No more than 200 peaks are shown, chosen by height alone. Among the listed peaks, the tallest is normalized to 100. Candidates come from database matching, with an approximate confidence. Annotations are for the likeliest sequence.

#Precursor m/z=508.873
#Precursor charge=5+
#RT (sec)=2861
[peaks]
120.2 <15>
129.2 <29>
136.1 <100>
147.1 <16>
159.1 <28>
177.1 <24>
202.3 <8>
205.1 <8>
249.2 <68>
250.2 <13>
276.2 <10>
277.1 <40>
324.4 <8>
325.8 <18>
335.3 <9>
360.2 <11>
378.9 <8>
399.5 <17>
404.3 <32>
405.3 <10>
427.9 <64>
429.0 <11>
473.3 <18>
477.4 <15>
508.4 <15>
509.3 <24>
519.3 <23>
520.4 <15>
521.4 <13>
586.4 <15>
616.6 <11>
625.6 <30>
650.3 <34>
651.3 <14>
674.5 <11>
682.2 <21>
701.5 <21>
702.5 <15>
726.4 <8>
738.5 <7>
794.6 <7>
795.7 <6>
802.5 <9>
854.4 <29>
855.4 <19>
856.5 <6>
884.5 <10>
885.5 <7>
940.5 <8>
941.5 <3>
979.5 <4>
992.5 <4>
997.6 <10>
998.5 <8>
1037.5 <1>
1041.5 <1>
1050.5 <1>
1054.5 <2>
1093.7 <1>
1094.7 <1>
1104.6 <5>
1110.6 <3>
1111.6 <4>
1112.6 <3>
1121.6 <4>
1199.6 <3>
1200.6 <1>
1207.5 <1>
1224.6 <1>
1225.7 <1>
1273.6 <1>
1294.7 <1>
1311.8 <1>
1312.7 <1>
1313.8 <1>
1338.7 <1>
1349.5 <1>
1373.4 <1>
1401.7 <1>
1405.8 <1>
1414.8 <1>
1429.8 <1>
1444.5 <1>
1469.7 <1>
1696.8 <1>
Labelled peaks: y1 (147.1), y3 (404.3), y4 (519.3), y5 (650.3), y5++ (325.8), y6++ (399.5), y7 (854.4), y7++ (427.9), y8++ (477.4), b2 (277.1), b14++ (794.6), y1-H2O (129.2), b20-H2O++ (1110.6), a2 (249.2), F immonium (120.2), Y immonium (136.1), W immonium (159.1), y3 isotope (405.3), y5 isotope (651.3), y7 isotope (855.4)
Assignment: YLIGWKKPEGTINSVGFMDTRK (confidence 90%)
Modifications: none
Backbone bonds with an ion: 8 of 21
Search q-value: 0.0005
Source protein: Signal-induced proliferation-associated 1-like protein 1 (Sipa1l1, Q8C0T5)
Neutral mass: 2539.329 Da
Residues the ladder does not order: Y1-L2, I3-S14, T20-R21

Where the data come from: The sample was obtained from Mus musculus. Recorded for this sample: strain: TX1072 female embryonic stem cell line or derived clone; material: embryonic stem cell nuclear extract; extract: anti-FLAG immunoprecipitation, on-bead digest. Proteins were cut into peptides with trypsin. Acquisition details: instrument Orbitrap Fusion, fragmentation HCD. Low-resolution MS/MS; allow 0.5 m/z on fragment masses.